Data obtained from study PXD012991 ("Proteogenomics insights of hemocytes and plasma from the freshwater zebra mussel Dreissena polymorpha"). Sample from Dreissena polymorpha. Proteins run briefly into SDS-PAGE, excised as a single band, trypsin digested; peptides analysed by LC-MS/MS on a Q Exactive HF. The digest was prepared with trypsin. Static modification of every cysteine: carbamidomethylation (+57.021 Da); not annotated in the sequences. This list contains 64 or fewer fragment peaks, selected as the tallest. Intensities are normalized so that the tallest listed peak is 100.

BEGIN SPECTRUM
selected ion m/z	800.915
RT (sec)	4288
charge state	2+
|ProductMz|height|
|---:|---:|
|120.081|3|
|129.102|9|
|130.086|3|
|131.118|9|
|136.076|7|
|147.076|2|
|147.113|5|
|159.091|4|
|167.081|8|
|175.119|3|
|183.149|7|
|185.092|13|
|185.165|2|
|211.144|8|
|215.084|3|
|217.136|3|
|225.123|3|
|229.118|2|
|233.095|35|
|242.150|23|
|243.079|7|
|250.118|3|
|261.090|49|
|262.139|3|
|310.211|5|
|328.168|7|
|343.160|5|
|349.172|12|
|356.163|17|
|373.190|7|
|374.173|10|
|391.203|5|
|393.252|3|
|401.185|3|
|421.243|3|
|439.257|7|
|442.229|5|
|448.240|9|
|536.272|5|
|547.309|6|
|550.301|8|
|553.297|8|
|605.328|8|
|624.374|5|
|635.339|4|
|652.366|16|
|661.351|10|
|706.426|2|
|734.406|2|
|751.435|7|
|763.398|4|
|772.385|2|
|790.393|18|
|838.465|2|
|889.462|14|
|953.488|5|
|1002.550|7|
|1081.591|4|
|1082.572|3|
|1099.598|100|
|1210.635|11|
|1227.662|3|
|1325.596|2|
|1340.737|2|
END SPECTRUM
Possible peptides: {"EMLQPLVENVVSDK": "confident"}
Modified residues: none | Chemical formula: C69H117N17O24S | Calculated mass: 1599.8178 Da | Explained intensity: 78% | Bonds covered: 12 of 13 | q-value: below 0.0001 | Neutral mass: 1599.815 Da | Residues the ladder does not order: E1-M2
Fragment annotation: y1-H2O (129.102) | y1-NH3 (130.086) | y1 (147.113) | internal-PL-CO (183.149) | internal-PL (211.144) | internal-VE (229.118) | a2 (233.095) | internal-LQ (242.150) | b2-H2O (243.079) | b2 (261.090) | y2 (262.139) | internal-PLV (310.211) | internal-VEN (343.160) | y3 (349.172) | b3-H2O (356.163) | internal-MLQ (373.190) | b3 (374.173) | internal-PLVE (439.257) | internal-VENV (442.229) | y4 (448.240) | y5 (547.309) | y10²⁺ (550.301) | internal-PLVEN (553.297) | y11-H2O²⁺ (605.328) | internal-PLVENV (652.366) | y6 (661.351) | y7-H2O (772.385) | y7 (790.393) | y8 (889.462) | y9 (1002.550) | y10-H2O (1081.591) | y10-NH3 (1082.572) | y10 (1099.598) | y11-NH3 (1210.635) | y11 (1227.662) | y12 (1340.737)